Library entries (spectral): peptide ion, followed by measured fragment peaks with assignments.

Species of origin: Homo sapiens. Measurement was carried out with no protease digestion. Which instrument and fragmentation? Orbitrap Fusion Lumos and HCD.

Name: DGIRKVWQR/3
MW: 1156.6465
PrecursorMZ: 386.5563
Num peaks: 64
129.102 68
130.065 39
143.118 83
145.061 57 a_2
157.108 29 y_1-H2O
158.092 32 y_1-NH3
159.092 150 imm(W)
170.060 57
175.119 299 y_1
183.113 153
201.123 82
228.134 63
233.150 49
236.619 125 y_3-NH3^2
245.132 39 y_3^2
263.695 220
268.177 42
268.687 70
277.692 144
285.204 113 internal-RK
286.152 107 y_2-NH3
303.178 350 y_2
312.203 36
321.208 199
326.200 54 b_6-H2O^2
327.214 42 internal-GIR
335.206 81 b_6^2
342.538 56
344.241 34
348.214 575 y_8^3
351.542 31
356.734 61
375.198 62
380.552 67 p-H2O^3
398.288 36 internal-IRK
408.228 329
414.247 55 a_4
424.230 35 b_4-H2O
428.251 152
436.764 165 y_6^2
441.257 36
442.238 41 b_4
454.220 35
455.203 32
455.309 218 internal-GIRK
459.267 65
464.770 356
472.230 50 y_3-NH3
484.794 36 y_7-NH3^2
489.257 999 y_3
493.308 222 y_7^2
513.304 83 y_8-NH3^2
521.817 430 y_8^2
526.809 65
552.325 42 b_5-H2O
554.379 33
570.336 219 b_5
588.325 164 y_4
598.310 39
602.327 59
641.410 31 a_6
669.404 42 b_6
716.422 59 y_5
798.421 32
Reliability: 0.99

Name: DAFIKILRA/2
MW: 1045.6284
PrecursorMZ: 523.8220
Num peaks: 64
110.071 80
120.081 464 imm(F)
129.066 31
129.102 145
132.102 46
136.076 49
143.081 69
159.076 141 a_2
166.086 43
171.076 76
173.092 36
187.071 140 b_2
188.103 174
198.087 51
199.071 32
201.123 49
216.098 211
223.057 49
233.165 102
242.186 42 internal-IK
243.133 73
246.156 44 y_2
267.108 36
269.124 48
285.135 76
287.135 30
289.118 103
300.713 87 y_5^2
334.140 519 b_3
357.255 84 y_6^2
359.240 114 y_3
377.026 60
383.205 60
395.270 31
398.202 169
414.177 52
430.789 340 y_7^2
447.226 48 b_4
466.308 204 y_8^2
472.324 425 y_4
479.297 62 b_8^2
488.303 154
491.296 39
499.266 54
511.371 30 internal-KILR
514.816 47 p-H2O^2
515.310 93 p-NH3^2
529.382 29
542.307 35
545.272 150
570.303 48
600.419 999 y_5
628.308 59
658.357 67
696.402 32
699.345 59
713.385 29
713.503 555 y_6
759.404 183
797.451 50
801.419 31
830.441 164
860.572 161 y_7
941.470 43
Reliability: 0.99

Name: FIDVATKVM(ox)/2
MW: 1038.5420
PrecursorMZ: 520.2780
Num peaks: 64
110.071 43
120.081 447 imm(F)
129.102 146
133.086 31
136.076 78
149.045 33
159.065 39
175.087 322
175.119 34
183.149 35
187.108 79 internal-DV-CO
201.123 47 y_2-CH4SO
211.144 51
215.103 29 internal-DV
229.118 61 internal-ID
230.150 76 internal-TK
233.165 999 a_2
245.186 34
261.160 179 b_2
262.129 112
265.122 56 y_2
281.051 35
286.140 45 internal-DVA
299.062 95
300.062 112
301.187 37 internal-ATK
325.611 35
375.130 81
376.186 284 b_3
384.248 95
387.188 92 internal-DVAT
393.217 122 y_3
398.246 50
400.256 67 internal-VATK
414.650 50
416.037 53
420.220 263
425.714 39
432.258 30
447.258 30
448.198 33
464.258 166
468.659 30
471.267 98
494.264 204 y_4
515.283 71
565.302 387 y_5
568.283 48
570.336 49
596.341 60
614.352 199
653.372 34
664.371 156 y_6
666.357 392
696.342 42
715.400 88 y_7-CH4SO
717.370 66
752.444 46
761.387 56 y_7-H2O
779.397 854 y_7
795.485 63
808.463 39
830.453 59
892.475 51 y_8
Reliability: 0.99

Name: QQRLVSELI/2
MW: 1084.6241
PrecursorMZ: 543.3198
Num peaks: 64
120.081 28
132.102 190 y_1
136.076 31
166.086 29
199.072 35 internal-SE-H2O
199.181 122
200.103 42
213.160 24 internal-LV
215.139 21
217.082 72 internal-SE
219.134 39
227.176 42 y_2-H2O
245.186 181 y_2
313.188 83
330.166 53 internal-SEL
339.190 23
347.704 28 b_6-H2O^2
348.668 23
382.698 21
397.701 20
398.227 51
403.219 55
407.233 28
412.225 276 b_7-H2O^2
421.230 115 b_7^2
454.770 33
456.194 24
462.734 52
463.775 38
467.217 25
468.767 105 b_8-H2O^2
477.739 27
477.773 27 b_8^2
484.733 72
490.735 76
499.740 102
509.283 36 b_4-NH3
526.309 36 b_4
534.315 183 p-H2O^2
590.296 31
597.383 46 a_5
608.351 116 b_5-NH3
625.378 140 b_5
626.364 66
677.371 38
689.361 29
694.400 25 b_6-H2O
695.384 55 b_6-NH3
712.410 86 b_6
739.447 65
813.458 99 a_7
823.443 79 b_7-H2O
824.427 230 b_7-NH3
829.516 32 y_7
833.452 30
841.453 999 b_7
859.395 328
867.507 57
920.486 21
926.542 73 a_8
936.527 38 b_8-H2O
937.513 103 b_8-NH3
954.539 309 b_8
972.476 80
Reliability: 0.99